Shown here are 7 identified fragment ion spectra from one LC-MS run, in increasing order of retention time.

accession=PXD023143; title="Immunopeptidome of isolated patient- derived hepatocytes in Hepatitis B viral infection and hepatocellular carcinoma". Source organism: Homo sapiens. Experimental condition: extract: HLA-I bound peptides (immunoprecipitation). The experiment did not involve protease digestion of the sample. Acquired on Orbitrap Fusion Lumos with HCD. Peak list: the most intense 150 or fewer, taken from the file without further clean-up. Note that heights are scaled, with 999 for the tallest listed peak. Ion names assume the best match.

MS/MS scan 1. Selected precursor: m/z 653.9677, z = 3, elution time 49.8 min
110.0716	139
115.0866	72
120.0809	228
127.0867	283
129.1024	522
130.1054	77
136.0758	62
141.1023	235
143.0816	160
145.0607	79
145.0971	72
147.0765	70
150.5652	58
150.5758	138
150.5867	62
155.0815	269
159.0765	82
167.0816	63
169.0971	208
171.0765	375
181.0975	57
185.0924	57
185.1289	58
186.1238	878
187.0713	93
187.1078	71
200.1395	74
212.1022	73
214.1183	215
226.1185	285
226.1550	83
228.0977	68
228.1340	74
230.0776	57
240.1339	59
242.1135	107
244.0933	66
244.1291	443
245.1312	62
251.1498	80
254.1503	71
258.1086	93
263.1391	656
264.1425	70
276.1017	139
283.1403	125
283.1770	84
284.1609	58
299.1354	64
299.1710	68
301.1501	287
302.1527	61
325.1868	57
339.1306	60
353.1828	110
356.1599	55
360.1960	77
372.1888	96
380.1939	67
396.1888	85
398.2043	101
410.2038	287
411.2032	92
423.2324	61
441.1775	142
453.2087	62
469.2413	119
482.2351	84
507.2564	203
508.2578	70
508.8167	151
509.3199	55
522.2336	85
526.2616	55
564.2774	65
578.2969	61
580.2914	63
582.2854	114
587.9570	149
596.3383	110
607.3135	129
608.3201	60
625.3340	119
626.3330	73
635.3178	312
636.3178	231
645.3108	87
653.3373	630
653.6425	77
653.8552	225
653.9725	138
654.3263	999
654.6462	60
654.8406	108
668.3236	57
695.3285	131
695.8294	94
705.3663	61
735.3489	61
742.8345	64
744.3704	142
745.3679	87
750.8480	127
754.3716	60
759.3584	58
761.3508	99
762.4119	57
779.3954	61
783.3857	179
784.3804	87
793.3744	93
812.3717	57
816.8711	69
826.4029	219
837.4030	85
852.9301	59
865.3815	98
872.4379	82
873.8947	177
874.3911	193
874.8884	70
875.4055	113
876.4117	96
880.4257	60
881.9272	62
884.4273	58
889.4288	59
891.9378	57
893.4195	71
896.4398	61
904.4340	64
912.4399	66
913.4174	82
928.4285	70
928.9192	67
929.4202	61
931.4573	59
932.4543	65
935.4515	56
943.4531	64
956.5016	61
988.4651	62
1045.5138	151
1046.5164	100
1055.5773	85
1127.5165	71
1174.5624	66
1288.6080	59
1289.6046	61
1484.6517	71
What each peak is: y2 +PF at 263.1391; y5 +ESK at 607.3135; y6 +H at 744.3704; y7 +M at 875.4055; y9 +GI at 1045.5138; y10 +E at 1174.5624; y11 +N at 1288.6080; y12²⁺ +T at 695.3285; y13²⁺ +Q at 759.3584; y14²⁺ +D at 816.8711; y15²⁺ +N at 873.8947; b2 +NV at 214.1183; y2-H2O at 245.1312; y13-NH3²⁺ at 750.8480; y15-NH3²⁺ at 865.3815; a2 at 186.1238; p³⁺ at 653.9725; internal-GIM at 302.1527; internal-HESK at 482.2351; immonium H at 110.0716; immonium F at 120.0809; y2 isotope at 264.1425; y5 isotope at 608.3201; y12²⁺ isotope at 695.8294; y6 isotope at 745.3679; y15²⁺ isotope at 874.3911; y15²⁺ 2nd isotope at 874.8884; y7 isotope at 876.4117; y9 isotope at 1046.5164; y11 isotope at 1289.6046
Possible identities: {"NVNDQTNEGIMHESKPF": "99%"}

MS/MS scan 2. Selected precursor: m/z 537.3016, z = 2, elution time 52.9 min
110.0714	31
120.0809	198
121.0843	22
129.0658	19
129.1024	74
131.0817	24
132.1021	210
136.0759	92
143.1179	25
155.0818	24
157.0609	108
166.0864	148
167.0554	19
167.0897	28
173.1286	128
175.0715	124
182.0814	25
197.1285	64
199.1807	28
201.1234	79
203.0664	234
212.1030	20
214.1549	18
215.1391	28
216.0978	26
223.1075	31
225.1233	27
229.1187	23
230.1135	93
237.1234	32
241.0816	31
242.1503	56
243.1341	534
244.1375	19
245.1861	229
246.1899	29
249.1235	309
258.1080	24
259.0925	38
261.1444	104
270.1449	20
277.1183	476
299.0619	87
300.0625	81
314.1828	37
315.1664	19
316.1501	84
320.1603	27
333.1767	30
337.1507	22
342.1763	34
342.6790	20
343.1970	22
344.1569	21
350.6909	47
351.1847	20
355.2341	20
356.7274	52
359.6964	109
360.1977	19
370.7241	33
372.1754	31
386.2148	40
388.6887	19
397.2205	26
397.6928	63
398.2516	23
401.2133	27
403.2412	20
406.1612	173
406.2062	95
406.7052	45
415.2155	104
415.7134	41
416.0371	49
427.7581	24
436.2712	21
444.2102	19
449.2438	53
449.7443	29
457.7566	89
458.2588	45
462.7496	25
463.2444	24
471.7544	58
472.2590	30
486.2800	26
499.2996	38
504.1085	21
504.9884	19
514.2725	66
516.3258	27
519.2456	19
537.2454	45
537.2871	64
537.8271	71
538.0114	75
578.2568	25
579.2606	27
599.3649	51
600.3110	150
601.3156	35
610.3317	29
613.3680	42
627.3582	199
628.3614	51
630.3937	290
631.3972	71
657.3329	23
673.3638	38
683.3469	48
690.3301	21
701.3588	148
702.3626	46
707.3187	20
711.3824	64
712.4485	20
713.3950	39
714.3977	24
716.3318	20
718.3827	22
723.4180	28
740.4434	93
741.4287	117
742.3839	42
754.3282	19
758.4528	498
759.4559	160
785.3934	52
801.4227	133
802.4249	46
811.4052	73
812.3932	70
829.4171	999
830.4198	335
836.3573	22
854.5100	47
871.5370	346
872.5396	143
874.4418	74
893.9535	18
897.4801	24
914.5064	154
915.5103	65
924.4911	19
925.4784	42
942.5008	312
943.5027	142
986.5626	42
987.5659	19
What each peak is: y1 +L at 132.1021; y2 +L at 245.1861; y5 +RTQ at 630.3937; y6 +Q at 758.4528; y7 +L at 871.5370; y7²⁺ at 436.2712; y8 +D at 986.5626; b2 +SD at 203.0664; b3 +L at 316.1501; b4 +Q at 444.2102; b5 +R at 600.3110; b6 +T at 701.3588; b6²⁺ at 351.1847; b7 +Q at 829.4171; b7²⁺ at 415.2155; b8 +L at 942.5008; b8²⁺ at 471.7544; y3-H2O at 355.2341; y5-NH3 at 613.3680; y6-H2O at 740.4434; y6-NH3 at 741.4287; y6-H2O²⁺ at 370.7241; y7-NH3 at 854.5100; y7-NH3²⁺ at 427.7581; b6-H2O at 683.3469; b6-H2O²⁺ at 342.1763; b7-H2O at 811.4052; b7-NH3 at 812.3932; b7-H2O²⁺ at 406.2062; b8-H2O at 924.4911; b8-NH3 at 925.4784; b8-H2O²⁺ at 462.7496; b8-NH3²⁺ at 463.2444; a2 at 175.0715; a6 at 673.3638; a7 at 801.4227; a8 at 914.5064; internal-DL-CO at 201.1234; internal-TQ-H2O at 212.1030; internal-LQ-CO at 214.1549; internal-DL at 229.1187; internal-TQ at 230.1135; internal-LQ at 242.1503; internal-TQL at 343.1970; internal-QRT at 386.2148; internal-LQR at 398.2516; internal-LQRT at 499.2996; internal-QRTQ at 514.2725; y2 isotope at 246.1899; b6-H2O²⁺ isotope at 342.6790; b7-H2O²⁺ isotope at 406.7052; b7²⁺ isotope at 415.7134; b8²⁺ isotope at 472.2590; b5 isotope at 601.3156; y5 isotope at 631.3972; b6 isotope at 702.3626; y6 isotope at 759.4559; a7 isotope at 802.4249; b7 isotope at 830.4198; y7 isotope at 872.5396; a8 isotope at 915.5103; b8 isotope at 943.5027; y8 isotope at 987.5659
Possible identities: {"SDLQRTQLL": "99%"}

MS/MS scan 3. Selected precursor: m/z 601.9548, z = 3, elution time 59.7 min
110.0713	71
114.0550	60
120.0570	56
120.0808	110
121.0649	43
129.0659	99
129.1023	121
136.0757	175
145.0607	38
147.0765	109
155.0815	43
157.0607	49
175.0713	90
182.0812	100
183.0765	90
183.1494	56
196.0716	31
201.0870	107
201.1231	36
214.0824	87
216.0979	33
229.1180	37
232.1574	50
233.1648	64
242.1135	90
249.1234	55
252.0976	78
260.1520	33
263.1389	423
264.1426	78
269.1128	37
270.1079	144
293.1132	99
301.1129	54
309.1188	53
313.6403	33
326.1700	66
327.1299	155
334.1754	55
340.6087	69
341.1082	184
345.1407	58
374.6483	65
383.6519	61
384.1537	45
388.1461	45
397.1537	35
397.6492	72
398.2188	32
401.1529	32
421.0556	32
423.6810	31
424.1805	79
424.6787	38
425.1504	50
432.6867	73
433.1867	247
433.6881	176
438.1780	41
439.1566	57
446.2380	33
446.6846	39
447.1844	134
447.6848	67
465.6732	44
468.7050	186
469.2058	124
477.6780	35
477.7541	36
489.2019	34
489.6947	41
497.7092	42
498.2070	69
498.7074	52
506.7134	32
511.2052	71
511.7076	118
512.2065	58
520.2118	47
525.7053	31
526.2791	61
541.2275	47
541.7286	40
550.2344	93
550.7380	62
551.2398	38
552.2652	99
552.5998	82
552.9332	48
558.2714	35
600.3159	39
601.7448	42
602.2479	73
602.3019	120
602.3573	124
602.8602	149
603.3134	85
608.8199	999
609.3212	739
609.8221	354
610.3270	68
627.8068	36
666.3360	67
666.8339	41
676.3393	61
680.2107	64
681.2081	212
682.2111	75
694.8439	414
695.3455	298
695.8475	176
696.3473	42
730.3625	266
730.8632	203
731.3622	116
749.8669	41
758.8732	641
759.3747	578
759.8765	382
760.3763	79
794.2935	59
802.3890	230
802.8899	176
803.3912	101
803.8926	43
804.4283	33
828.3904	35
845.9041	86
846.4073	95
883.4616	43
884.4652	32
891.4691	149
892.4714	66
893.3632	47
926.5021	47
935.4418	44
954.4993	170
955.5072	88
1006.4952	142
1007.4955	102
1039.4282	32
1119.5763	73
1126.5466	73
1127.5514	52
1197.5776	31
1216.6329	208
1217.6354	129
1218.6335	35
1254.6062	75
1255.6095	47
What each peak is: y2 +PF at 263.1389; y3 +A at 334.1754; y6 +RGE at 676.3393; y8 +SK at 891.4691; y8²⁺ at 446.2380; y9 +D at 1006.4952; y10 +L at 1119.5763; y11 +P at 1216.6329; y11²⁺ at 608.8199; y12²⁺ +D at 666.3360; y13²⁺ +G at 694.8439; y14²⁺ +A at 730.3625; y15²⁺ +G at 758.8732; y16²⁺ +S at 802.3890; y17²⁺ +S at 845.9041; b1 +(+42.01)-A at 114.0550; b2 +S at 201.0870; b4 +SG at 345.1407; y15-H2O²⁺ at 749.8669; b2-H2O at 183.0765; b3-H2O at 270.1079; b4-H2O at 327.1299; internal-GA at 129.0659; internal-SG at 145.0607; internal-SS-CO at 147.0765; internal-SS-H2O at 157.0607; internal-SS at 175.0713; internal-LD-CO at 201.1231; internal-SGA at 216.0979; internal-LD at 229.1180; internal-GAGD at 301.1129; internal-DPL at 326.1700; immonium F at 120.0808; y2 isotope at 264.1426; y11²⁺ isotope at 609.3212; y11²⁺ 2nd isotope at 609.8221; y11²⁺ 3rd isotope at 610.3270; y12²⁺ isotope at 666.8339; y13²⁺ isotope at 695.3455; y13²⁺ 2nd isotope at 695.8475; y13²⁺ 3rd isotope at 696.3473; y14²⁺ isotope at 730.8632; y14²⁺ 2nd isotope at 731.3622; y15²⁺ isotope at 759.3747; y15²⁺ 2nd isotope at 759.8765; y15²⁺ 3rd isotope at 760.3763; y16²⁺ isotope at 802.8899; y16²⁺ 2nd isotope at 803.3912; y16²⁺ 3rd isotope at 803.8926; y17²⁺ isotope at 846.4073; y8 isotope at 892.4714; y9 isotope at 1007.4955; y11 isotope at 1217.6354; y11 2nd isotope at 1218.6335
Possible identities: {"(+42.01)-ASSGAGDPLDSKRGEAPF": "99%"}

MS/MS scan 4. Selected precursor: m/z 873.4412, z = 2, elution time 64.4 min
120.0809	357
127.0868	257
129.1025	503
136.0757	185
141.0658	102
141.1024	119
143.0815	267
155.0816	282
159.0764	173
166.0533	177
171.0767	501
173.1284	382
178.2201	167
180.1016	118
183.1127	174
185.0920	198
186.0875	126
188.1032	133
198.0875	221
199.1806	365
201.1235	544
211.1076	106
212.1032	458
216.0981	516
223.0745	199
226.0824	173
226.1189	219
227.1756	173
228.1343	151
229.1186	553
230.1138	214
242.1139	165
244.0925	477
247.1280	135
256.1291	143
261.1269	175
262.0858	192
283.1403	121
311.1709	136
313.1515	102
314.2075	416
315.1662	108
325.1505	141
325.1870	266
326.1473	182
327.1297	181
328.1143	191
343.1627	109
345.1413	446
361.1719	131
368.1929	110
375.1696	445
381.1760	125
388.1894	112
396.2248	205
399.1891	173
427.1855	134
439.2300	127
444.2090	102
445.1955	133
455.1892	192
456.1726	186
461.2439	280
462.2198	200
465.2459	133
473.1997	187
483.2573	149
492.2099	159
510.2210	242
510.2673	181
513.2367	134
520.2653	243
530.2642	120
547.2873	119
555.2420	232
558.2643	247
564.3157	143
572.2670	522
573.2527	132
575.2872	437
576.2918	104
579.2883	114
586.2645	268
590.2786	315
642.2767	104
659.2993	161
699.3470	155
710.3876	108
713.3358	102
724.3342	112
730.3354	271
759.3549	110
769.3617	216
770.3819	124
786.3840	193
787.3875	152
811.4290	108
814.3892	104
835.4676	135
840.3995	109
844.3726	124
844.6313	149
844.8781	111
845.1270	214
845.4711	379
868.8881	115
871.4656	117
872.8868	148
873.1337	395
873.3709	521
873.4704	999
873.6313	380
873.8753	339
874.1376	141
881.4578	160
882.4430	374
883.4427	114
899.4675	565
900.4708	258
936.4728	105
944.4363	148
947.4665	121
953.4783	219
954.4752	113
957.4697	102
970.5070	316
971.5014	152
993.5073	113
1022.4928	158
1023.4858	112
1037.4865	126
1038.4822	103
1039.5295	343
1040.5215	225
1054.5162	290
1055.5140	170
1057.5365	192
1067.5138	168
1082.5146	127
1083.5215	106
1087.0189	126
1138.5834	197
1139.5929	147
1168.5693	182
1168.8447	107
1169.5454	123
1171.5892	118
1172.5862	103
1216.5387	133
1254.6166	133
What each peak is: y2 +EV at 247.1280; y3 +N at 361.1719; y4 +T at 462.2198; y5 +Q at 590.2786; y11 at 1171.5892; b2 +TV at 201.1235; b3 +L at 314.2075; b4 +M(+15.99) at 461.2439; b5 +N at 575.2872; b7 +PN at 786.3840; b8 +I at 899.4675; b9 +A at 970.5070; b10 +S at 1057.5365; y2-H2O at 229.1186; y3-H2O at 343.1627; y4-H2O at 444.2090; y4-NH3 at 445.1955; y5-H2O at 572.2670; y5-NH3 at 573.2527; y7-NH3 at 759.3549; b2-H2O at 183.1127; b5-NH3 at 558.2643; b7-NH3 at 769.3617; b8-CH4SO at 835.4676; b8-H2O at 881.4578; b8-NH3 at 882.4430; b9-NH3 at 953.4783; b10-H2O at 1039.5295; a2 at 173.1284; a5 at 547.2873; a8 at 871.4656; internal-SVQ at 315.1662; internal-PNI at 325.1870; internal-NPN at 326.1473; internal-TNE-H2O at 327.1297; internal-TNE at 345.1413; internal-LM(+15.99)N at 375.1696; internal-PNIA at 396.2248; internal-NPNI at 439.2300; internal-QTNE at 473.1997; internal-PNIAS at 483.2573; b5 isotope at 576.2918; b7 isotope at 787.3875; b8-NH3 isotope at 883.4427; b8 isotope at 900.4708; b9-NH3 isotope at 954.4752; y11 isotope at 1172.5862
Possible identities: {"TVLM(+15.99)NPNIASVQTNEV": "99%"}

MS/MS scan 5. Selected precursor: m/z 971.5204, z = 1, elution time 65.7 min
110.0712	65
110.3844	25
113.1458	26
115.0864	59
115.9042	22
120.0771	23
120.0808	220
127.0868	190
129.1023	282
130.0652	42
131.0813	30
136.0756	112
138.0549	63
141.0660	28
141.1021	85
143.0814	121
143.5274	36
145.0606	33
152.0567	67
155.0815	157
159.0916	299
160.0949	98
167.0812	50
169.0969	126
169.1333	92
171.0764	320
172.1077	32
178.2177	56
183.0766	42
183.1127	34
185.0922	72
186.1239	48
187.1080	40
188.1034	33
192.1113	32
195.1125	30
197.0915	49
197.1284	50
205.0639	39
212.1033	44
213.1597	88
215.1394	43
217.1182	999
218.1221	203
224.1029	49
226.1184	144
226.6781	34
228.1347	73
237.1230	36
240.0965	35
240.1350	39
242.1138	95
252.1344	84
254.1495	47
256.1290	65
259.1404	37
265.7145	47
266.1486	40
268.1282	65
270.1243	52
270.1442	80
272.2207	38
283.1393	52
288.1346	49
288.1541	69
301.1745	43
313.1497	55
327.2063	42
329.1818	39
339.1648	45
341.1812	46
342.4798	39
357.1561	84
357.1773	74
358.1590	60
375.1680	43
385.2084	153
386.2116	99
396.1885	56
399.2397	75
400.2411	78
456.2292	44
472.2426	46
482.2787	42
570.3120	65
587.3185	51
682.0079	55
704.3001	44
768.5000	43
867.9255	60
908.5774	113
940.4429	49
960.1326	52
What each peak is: y2 +PT at 217.1182; y3 +A at 288.1541; y4 +P at 385.2084; y5 +S at 472.2426; b2 +VL at 213.1597; b3 +W at 399.2397; b5 +TS at 587.3185; y3-H2O at 270.1442; b4-H2O at 482.2787; internal-SPA at 256.1290; internal-PAP at 266.1486; internal-WTS-H2O at 357.1561; internal-TSPA at 357.1773; internal-WTS at 375.1680; immonium W at 159.0916; y2 isotope at 218.1221
Possible identities: {"VLWTSPAPT": "99%"}

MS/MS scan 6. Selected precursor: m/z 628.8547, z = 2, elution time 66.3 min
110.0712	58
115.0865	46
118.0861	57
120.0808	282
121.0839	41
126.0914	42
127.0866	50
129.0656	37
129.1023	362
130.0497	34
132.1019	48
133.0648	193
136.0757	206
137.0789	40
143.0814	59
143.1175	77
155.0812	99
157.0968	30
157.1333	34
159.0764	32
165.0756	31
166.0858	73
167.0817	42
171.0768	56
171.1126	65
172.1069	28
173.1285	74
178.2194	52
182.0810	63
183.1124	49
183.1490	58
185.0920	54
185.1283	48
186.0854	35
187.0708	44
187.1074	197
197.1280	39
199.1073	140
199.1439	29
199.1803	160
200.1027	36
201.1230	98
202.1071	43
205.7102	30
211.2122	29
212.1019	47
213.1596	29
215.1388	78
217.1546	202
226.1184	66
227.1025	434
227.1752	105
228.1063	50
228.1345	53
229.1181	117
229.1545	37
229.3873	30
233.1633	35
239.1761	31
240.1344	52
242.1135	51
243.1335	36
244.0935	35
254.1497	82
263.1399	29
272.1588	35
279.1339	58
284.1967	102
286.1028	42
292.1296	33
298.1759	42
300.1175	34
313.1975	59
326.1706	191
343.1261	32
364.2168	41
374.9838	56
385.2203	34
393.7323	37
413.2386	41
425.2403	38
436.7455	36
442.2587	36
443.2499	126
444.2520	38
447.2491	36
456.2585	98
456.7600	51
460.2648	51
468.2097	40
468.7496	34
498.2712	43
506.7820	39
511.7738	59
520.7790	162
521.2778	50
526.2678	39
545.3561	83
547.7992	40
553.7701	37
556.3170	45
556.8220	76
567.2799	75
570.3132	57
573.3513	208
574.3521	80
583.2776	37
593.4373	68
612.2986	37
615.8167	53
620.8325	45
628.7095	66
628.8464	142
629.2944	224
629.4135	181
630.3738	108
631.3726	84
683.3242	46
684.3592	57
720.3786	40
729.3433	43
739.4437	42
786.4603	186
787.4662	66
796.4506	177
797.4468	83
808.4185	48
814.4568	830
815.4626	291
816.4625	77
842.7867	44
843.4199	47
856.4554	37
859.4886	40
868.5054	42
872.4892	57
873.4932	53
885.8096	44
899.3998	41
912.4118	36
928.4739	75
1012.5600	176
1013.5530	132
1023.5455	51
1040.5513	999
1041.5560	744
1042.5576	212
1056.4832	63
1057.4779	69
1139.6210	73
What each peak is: y1 +V at 118.0861; y2 +V at 217.1546; y4 +PE at 443.2499; y7 +GPS at 684.3592; b2 +GV at 157.0968; b3 +R at 313.1975; b4 +F at 460.2648; b5 +I at 573.3513; b7²⁺ +GP at 364.2168; b8 +S at 814.4568; b9²⁺ +P at 456.2585; b10 +E at 1040.5513; b10²⁺ at 520.7790; b11 +V at 1139.6210; b11²⁺ at 570.3132; y2-H2O at 199.1439; y4-H2O at 425.2403; b4-H2O at 442.2587; b8-H2O at 796.4506; b9-H2O²⁺ at 447.2491; b10-H2O²⁺ at 511.7738; a2 at 129.1023; a5 at 545.3561; a8 at 786.4603; a10 at 1012.5600; internal-GP-CO at 127.0866; internal-IG-CO at 143.1175; internal-GP at 155.0812; internal-PS-H2O at 167.0817; internal-IG at 171.1126; internal-PS at 185.0920; internal-PE-CO at 199.1073; internal-EV-CO at 201.1230; internal-PE at 227.1025; internal-EV at 229.1181; internal-GPS at 242.1135; internal-PEV at 326.1706; immonium F at 120.0808; immonium F isotope at 121.0839; internal-PE isotope at 228.1063; y4 isotope at 444.2520; b9²⁺ isotope at 456.7600; b10²⁺ isotope at 521.2778; b5 isotope at 574.3521; a8 isotope at 787.4662; b8-H2O isotope at 797.4468; b8 isotope at 815.4626; b8 2nd isotope at 816.4625; b10 isotope at 1041.5560; b10 2nd isotope at 1042.5576
Possible identities: {"GVRFIGPSPEVV": "99%"}

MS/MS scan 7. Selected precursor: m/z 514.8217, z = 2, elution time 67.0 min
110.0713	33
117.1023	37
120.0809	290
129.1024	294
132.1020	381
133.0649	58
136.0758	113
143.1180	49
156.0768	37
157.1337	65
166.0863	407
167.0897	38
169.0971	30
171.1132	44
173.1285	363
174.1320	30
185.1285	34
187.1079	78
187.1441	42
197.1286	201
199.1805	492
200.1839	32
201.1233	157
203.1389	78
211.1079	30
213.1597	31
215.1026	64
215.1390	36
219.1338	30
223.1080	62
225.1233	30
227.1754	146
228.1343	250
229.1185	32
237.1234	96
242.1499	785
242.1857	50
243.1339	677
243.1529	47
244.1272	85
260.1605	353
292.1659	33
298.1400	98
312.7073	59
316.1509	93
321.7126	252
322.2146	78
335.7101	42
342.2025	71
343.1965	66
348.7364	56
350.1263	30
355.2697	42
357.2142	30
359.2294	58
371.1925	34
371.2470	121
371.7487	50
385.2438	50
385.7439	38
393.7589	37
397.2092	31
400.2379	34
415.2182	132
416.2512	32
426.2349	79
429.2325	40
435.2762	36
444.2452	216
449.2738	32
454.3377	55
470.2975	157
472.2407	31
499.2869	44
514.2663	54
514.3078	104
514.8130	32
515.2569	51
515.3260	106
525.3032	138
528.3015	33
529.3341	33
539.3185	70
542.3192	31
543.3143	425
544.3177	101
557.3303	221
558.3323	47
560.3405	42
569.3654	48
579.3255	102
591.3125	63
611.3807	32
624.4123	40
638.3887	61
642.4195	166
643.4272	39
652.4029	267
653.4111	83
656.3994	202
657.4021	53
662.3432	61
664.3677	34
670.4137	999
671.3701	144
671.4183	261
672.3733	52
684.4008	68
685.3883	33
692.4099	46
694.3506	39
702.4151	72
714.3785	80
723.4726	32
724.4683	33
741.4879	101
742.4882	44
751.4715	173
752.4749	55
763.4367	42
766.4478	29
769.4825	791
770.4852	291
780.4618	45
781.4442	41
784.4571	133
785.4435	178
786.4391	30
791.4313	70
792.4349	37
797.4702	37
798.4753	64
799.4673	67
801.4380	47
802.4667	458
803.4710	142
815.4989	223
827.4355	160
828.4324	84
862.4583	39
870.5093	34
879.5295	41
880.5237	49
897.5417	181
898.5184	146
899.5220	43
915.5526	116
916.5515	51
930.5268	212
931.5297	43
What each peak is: y1 +L at 132.1020; y2 +Q at 260.1605; y3 +V at 359.2294; y7 at 802.4667; y8 +L at 915.5526; b2 +LL at 227.1754; b3 +K at 355.2697; b4 +D at 470.2975; b5 +S at 557.3303; b6 +I at 670.4137; b6²⁺ at 335.7101; b7 +V at 769.4825; b7²⁺ at 385.2438; b8 +Q at 897.5417; b8²⁺ at 449.2738; y2-H2O at 242.1499; y2-NH3 at 243.1339; y3-NH3 at 342.2025; y5-NH3 at 542.3192; y7-H2O at 784.4571; y7-NH3 at 785.4435; y8-NH3 at 898.5184; b5-H2O at 539.3185; b6-H2O at 652.4029; b7-H2O at 751.4715; b8-H2O at 879.5295; a2 at 199.1805; a5 at 529.3341; a6 at 642.4195; a7 at 741.4879; internal-SI-CO at 173.1285; internal-SI at 201.1233; internal-IV at 213.1597; internal-VQ at 228.1343; internal-LK at 242.1857; internal-KD at 244.1272; internal-DSI-H2O at 298.1400; internal-DSI at 316.1509; internal-LKD at 357.2142; internal-DSIV at 415.2182; internal-LKDS at 444.2452; internal-SI-CO isotope at 174.1320; a2 isotope at 200.1839; y2-H2O isotope at 243.1529; b7²⁺ isotope at 385.7439; b5 isotope at 558.3323; a6 isotope at 643.4272; b6-H2O isotope at 653.4111; b6 isotope at 671.4183; a7 isotope at 742.4882; b7-H2O isotope at 752.4749; b7 isotope at 770.4852; y7 isotope at 803.4710; y8-NH3 isotope at 899.5220; y8 isotope at 916.5515
Possible identities: {"LLKDSIVQL": "99%"}
Apparently also in the isolation window: VDLERTIAL, 2+, precursor 515.30. Ions: y2 at 203.1389; b2 at 215.1026; y6 at 702.4151; b6 at 714.3785; y7 at 815.4989; y8 at 930.5268